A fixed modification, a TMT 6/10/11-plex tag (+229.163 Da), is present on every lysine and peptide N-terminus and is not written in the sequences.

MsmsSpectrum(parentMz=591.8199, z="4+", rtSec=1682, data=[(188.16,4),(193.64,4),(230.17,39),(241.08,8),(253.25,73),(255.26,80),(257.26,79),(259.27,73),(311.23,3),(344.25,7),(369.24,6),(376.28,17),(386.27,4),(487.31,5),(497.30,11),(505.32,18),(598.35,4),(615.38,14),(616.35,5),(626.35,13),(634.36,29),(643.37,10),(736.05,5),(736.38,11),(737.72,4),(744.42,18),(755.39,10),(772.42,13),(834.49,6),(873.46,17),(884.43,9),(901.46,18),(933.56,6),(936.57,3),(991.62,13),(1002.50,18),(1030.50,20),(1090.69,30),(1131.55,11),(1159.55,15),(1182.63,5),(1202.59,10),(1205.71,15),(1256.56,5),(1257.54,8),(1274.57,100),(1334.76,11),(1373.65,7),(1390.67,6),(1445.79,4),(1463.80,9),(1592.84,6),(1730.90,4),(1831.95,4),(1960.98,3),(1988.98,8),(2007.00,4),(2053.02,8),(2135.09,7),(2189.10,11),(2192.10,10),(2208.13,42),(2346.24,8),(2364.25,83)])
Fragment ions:
1274.57,b(8)
2364.25,precursor
230.17,tag ion
1090.69,y(5)
634.36,y(3)
1030.50,b(6)
505.32,y(2)
744.42,a(4)
901.46,b(5)
1002.50,a(6)
376.28,y(1)
873.46,a(5)
1205.71,y(6)
1159.55,b(7)
615.38,a(3)
626.35,b(3)-NH3
772.42,b(4)
991.62,y(4)
1334.76,y(7)
497.30,b(2)-NH3
1131.55,a(7)
755.39,b(4)-NH3
643.37,b(3)
1463.80,y(8)
884.43,b(5)-NH3
1988.98,b(12)
1257.54,b(8)-NH3
1373.65,b(9)
1592.84,y(9)
616.35,y(3)-H2O
1256.56,b(8)-H2O
1182.63,precursor^2
487.31,y(2)-H2O
1730.90,b(10)
386.27,b(1)
1445.79,y(8)-H2O
193.64,b(1)^2
1960.98,y(12)-H2O
Candidates:
  RQEEEEEDVKEEK (confident)
Modified residues: only the fixed ones | Monoisotopic mass: 2363.2425 Da | Precursor error: +3.4 ppm | Intensity explained: 57% | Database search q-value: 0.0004 | Neutral mass: 2363.250 Da | Stretches of unproven order: Q2-E3

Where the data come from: The sample analysed here came from Lathyrus oleraceus subsp. oleraceus. Recorded for this sample: material: seed protein isolate. enzyme=trypsin. The data come from Q Exactive.